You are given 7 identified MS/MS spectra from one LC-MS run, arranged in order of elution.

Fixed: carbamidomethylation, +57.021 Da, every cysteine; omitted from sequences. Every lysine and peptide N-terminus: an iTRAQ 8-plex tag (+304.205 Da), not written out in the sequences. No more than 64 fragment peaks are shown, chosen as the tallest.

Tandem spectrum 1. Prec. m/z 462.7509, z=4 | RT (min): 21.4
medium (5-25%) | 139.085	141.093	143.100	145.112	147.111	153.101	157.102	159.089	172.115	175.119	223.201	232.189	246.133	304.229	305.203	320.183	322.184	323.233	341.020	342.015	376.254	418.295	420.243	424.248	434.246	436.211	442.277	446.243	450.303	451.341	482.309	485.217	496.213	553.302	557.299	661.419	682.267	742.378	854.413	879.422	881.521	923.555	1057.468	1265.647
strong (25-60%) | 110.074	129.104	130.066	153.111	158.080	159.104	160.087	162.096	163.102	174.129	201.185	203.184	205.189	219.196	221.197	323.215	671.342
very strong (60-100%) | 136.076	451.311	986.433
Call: HDNAEDALNLK
Assignment confidence: 90%
Calculated mass: 1846.9998 Da
Explained intensity: 20%
Protein match: PROP1-like PPR domain-containing protein (LRPPRC, A0ABI7XU63)
Organism: Felis catus
Neutral mass: 1846.974 Da
Peaks accounted for: 451.311 [y1], 442.277 [b1], 557.299 [b2], 671.342 [b3], 742.378 [b4], 436.211 [b5++], 986.433 [b6], 1057.468 [b7], 661.419 [y3-NH3], 485.217 [b6-NH3++]

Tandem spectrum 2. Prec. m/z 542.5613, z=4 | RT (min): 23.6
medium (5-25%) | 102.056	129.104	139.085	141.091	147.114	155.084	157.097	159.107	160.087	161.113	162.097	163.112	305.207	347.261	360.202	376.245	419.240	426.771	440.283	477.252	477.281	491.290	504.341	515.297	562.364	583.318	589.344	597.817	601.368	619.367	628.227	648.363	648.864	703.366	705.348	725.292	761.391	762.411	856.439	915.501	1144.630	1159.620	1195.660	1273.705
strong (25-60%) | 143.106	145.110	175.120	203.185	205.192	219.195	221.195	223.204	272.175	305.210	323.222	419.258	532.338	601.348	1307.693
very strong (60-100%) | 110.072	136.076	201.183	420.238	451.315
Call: NLSLQLEQESNKR
Assignment confidence: 90%
Calculated mass: 2166.2218 Da
Explained intensity: 16%
Protein match: Rho-associated protein kinase (ROCK1, A0ABI7WP36)
Organism: Felis catus
Neutral mass: 2166.216 Da
Peaks accounted for: 175.120 [y1], 597.817 [y7++], 419.258 [b1], 532.338 [b2], 619.367 [b3], 601.368 [b3-H2O], 504.341 [a2], 102.056 [Imm-E], 305.210 [whole tag]

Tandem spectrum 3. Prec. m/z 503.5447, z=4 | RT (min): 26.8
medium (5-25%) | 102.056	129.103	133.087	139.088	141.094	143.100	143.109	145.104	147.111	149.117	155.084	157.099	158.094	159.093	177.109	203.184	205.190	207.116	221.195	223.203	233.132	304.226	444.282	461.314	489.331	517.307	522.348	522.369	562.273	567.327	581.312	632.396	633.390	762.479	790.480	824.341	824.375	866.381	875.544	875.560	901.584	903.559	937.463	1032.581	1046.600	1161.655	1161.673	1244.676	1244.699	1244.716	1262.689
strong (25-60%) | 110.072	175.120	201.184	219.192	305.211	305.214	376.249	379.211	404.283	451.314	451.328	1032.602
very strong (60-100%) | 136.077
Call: RLESLEETVQAK
Assignment confidence: 99%
Calculated mass: 2010.1571 Da
Explained intensity: 22%
Protein match: Coronin (CORO1A, A0ABI7ZW80)
Organism: Felis catus
Neutral mass: 2010.150 Da
Peaks accounted for: 451.314 [y1], 522.348 [y2], 461.314 [b1], 790.480 [b4], 903.559 [b5], 1032.602 [b6], 1161.655 [b7], 1262.689 [b8], 633.390 [y3-NH3], 1244.676 [b8-H2O], 762.479 [a4], 875.560 [a5], 102.056 [Imm-E], 305.214 [whole tag]

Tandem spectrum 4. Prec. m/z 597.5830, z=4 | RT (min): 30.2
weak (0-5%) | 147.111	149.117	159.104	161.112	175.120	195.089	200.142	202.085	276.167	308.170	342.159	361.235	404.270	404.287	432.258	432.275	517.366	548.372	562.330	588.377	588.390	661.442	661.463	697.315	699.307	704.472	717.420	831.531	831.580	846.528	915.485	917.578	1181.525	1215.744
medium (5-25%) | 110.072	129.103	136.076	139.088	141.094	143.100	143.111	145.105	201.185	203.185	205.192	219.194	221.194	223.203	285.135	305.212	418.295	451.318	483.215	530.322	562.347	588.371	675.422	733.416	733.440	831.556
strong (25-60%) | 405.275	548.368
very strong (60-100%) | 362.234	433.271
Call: GAPPSSNIEDFHGLLPK
Assignment confidence: 99%
Calculated mass: 2386.3106 Da
Explained intensity: 49%
Protein match: Matrin 3 (MATR3, A0ABI7ZM62)
Organism: Felis catus
Neutral mass: 2386.303 Da
Peaks accounted for: 451.318 [y1], 548.372 [y2], 661.463 [y3], 831.556 [y5], 362.234 [b1], 433.271 [b2], 530.322 [b3], 915.485 [b7], 405.275 [a2], 195.089 [int. HG], 285.135 [int. FH], 308.170 [int. HGL], 342.159 [int. FHG], 110.072 [Imm-H], 305.212 [whole tag]

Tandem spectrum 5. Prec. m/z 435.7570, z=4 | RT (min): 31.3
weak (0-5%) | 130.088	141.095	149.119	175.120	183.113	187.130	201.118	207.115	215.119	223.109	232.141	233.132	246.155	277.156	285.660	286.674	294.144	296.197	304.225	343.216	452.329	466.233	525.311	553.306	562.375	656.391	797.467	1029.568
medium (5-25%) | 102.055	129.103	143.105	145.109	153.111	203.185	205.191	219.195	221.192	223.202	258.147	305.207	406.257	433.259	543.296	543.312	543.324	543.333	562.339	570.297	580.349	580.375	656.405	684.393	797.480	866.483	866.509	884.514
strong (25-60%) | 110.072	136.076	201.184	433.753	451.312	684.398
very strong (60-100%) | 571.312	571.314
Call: EHLLSYLEK
Assignment confidence: 99%
Calculated mass: 1739.0079 Da
Explained intensity: 38%
Protein match: Tropomodulin 3 (TMOD3, A0ABI7ZNA3)
Organism: Felis catus
Neutral mass: 1738.999 Da
Peaks accounted for: 571.314 [b2], 684.398 [b3], 797.480 [b4], 884.514 [b5], 553.306 [b2-H2O], 277.156 [b2-H2O++], 866.509 [b5-H2O], 433.753 [b5-H2O++], 1029.568 [b6-H2O], 406.257 [a1], 543.324 [a2], 656.405 [a3], 102.055 [Imm-E], 110.072 [Imm-H], 136.076 [Imm-Y]

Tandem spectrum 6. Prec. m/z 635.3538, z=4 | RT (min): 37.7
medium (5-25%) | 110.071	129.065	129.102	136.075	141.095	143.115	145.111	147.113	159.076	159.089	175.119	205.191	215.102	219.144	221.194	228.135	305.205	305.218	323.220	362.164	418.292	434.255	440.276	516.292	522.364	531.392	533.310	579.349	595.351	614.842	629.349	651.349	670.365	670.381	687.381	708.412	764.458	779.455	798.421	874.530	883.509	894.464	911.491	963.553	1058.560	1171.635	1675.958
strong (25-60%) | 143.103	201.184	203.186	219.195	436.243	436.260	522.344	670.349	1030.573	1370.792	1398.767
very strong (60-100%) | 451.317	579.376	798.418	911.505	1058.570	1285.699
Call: MPHQLFIGGLFVDAEGAK
Assignment confidence: 99%
Calculated mass: 2537.3926 Da
Explained intensity: 45%
Protein match: 10-formyltetrahydrofolate dehydrogenase (ALDH1L1, A0ABI7XFW3)
Organism: Felis catus
Neutral mass: 2537.386 Da
Peaks accounted for: 451.317 [y1], 579.376 [y3], 708.412 [y4], 779.455 [y5], 533.310 [b2], 670.365 [b3], 798.421 [b4], 911.505 [b5], 1058.570 [b6], 614.842 [b8++], 1285.699 [b9], 1398.767 [b10], 883.509 [a5], 1030.573 [a6], 1370.792 [a10], 129.065 [int. GA], 215.102 [int. VD], 228.135 [int. IGG], 110.071 [Imm-H]

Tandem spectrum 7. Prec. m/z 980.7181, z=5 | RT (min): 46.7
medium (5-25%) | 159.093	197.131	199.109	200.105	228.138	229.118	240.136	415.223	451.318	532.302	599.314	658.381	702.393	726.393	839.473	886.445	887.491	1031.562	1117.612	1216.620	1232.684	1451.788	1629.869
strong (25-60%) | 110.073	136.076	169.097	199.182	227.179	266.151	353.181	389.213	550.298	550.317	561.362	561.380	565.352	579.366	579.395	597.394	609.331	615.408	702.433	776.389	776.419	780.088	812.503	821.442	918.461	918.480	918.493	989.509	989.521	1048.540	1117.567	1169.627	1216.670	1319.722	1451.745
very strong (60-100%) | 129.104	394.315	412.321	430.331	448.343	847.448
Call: GSTPEAAAQVVQWVSFADSDIVPPASTWVFPTLGIMHHNK
Assignment confidence: 90%
Calculated mass: 4898.5315 Da
Explained intensity: 29%
Neutral mass: 4898.554 Da
Peaks accounted for: 451.318 [y1], 565.352 [y2], 702.433 [y3], 839.473 [y4], 1451.788 [y10], 550.317 [b3], 776.419 [b5], 847.448 [b6], 918.480 [b7], 989.521 [b8], 1117.567 [b9], 1216.670 [b10], 1629.869 [b13], 532.302 [b3-H2O], 266.151 [int. PPA], 353.181 [int. PPAS], 110.073 [Imm-H], 159.093 [Imm-W]

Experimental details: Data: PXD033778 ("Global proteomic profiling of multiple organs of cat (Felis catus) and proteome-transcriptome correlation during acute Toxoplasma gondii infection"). Taxonomy: Felis catus. Recorded for this sample: time: 7 days post-infection. Peptides were generated by digestion with trypsin. Analysis was carried out on TripleTOF 5600.